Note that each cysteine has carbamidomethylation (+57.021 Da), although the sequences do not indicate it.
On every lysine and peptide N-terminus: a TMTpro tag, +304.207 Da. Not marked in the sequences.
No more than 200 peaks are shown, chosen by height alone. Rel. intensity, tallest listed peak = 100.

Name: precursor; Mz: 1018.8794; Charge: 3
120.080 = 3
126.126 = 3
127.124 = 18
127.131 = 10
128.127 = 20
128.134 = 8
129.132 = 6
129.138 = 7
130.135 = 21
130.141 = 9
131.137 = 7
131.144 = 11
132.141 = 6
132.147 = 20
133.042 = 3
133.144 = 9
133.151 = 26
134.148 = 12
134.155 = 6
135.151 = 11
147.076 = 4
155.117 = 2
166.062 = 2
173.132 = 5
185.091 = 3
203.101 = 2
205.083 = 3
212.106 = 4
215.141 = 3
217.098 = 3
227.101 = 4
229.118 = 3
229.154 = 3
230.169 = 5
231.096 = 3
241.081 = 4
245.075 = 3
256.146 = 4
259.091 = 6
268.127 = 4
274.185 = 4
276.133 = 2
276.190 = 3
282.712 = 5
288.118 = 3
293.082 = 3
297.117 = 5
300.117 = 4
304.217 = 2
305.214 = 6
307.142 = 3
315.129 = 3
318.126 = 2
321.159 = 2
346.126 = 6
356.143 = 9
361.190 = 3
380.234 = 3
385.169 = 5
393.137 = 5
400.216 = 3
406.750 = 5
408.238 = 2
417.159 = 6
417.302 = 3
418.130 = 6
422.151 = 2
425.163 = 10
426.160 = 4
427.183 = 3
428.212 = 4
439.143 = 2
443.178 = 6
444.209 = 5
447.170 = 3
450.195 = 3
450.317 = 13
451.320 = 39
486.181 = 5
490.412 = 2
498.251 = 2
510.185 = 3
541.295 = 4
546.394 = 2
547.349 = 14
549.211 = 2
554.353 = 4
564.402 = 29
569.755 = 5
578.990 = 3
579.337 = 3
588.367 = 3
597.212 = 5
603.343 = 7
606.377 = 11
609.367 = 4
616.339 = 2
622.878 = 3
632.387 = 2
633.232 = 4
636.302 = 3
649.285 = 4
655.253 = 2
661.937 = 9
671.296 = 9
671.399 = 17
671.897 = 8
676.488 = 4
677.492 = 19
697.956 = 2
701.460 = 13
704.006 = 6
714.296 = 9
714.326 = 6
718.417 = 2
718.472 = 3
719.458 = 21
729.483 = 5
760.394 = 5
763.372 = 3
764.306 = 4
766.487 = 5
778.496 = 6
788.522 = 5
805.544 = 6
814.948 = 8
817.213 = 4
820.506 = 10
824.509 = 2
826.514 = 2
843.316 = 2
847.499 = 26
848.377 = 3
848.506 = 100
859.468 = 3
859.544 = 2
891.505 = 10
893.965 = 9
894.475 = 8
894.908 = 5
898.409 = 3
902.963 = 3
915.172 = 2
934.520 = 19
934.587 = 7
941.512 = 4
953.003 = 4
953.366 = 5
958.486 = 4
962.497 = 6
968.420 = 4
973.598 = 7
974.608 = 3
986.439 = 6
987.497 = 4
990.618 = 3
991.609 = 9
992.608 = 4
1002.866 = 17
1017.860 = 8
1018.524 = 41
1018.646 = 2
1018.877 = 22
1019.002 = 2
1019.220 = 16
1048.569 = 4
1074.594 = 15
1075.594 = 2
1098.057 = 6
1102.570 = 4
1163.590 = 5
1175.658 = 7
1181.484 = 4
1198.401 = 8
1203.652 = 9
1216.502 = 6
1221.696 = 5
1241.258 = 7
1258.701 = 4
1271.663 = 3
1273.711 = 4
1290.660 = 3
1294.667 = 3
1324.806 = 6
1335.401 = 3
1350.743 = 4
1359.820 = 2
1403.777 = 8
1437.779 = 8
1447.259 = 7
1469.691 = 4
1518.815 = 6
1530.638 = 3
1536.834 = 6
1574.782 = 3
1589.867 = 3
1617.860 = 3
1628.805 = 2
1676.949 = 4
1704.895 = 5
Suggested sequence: TLSLEPEESLDVSETEGEQILK, 99%
Modified residues: only the fixed ones
Molecular formula: C120[13C]14H222N26[15N]4O49
Explained intensity: 49%
Bonds covered: 17 of 21
Protein match: Sorting nexin-16 (SNX16, P57768)
Location: 274-295
Neutral mass: 3053.616 Da
Explained peaks: tag reporter = 126.126, tag reporter = 127.124, tag reporter = 127.131, tag reporter = 128.127, tag reporter = 128.134, tag reporter = 129.132, tag reporter = 129.138, tag reporter = 130.135, tag reporter = 130.141, tag reporter = 131.137, tag reporter = 131.144, tag reporter = 132.141, tag reporter = 132.147, tag reporter = 133.144, tag reporter = 133.151, tag reporter = 134.148, tag reporter = 134.155, tag reporter = 135.151, int. TEG = 288.118, int. GEQ-H2O = 297.117, int. SET-H2O = 300.117, tag ion = 305.214, int. GEQ = 315.129, int. SET = 318.126, int. EES = 346.126, int. EPE = 356.143, int. ETEG = 417.159, int. GEQI = 428.212, int. PEES = 443.178, int. SETE = 447.170, y1 = 451.320, y2-H2O = 546.394, y2 = 564.402, b3-H2O = 588.367, b3 = 606.377, y3 = 677.492, b4-H2O = 701.460, b4 = 719.458, y4-NH3 = 788.522, y4 = 805.544, a5 = 820.506, b5 = 848.506, y5 = 934.587, y6-H2O = 973.598, y6-H2O 13C = 974.608, y6 = 991.609, y6 13C = 992.608, precursor(3+) = 1018.877, precursor(3+) 13C = 1019.220, b7 = 1074.594, b7 13C = 1075.594, b8 = 1203.652, y8 = 1221.696, b9 = 1290.660, y9 = 1350.743, b10 = 1403.777, y10 = 1437.779, b11 = 1518.815, y11 = 1536.834, a12 = 1589.867, b12 = 1617.860, b13 = 1704.895

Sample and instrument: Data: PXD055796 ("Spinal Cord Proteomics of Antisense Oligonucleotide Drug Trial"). The sample originates from Homo sapiens. Peptides were produced with trypsin as the protease. Setup: Orbitrap Astral, HCD.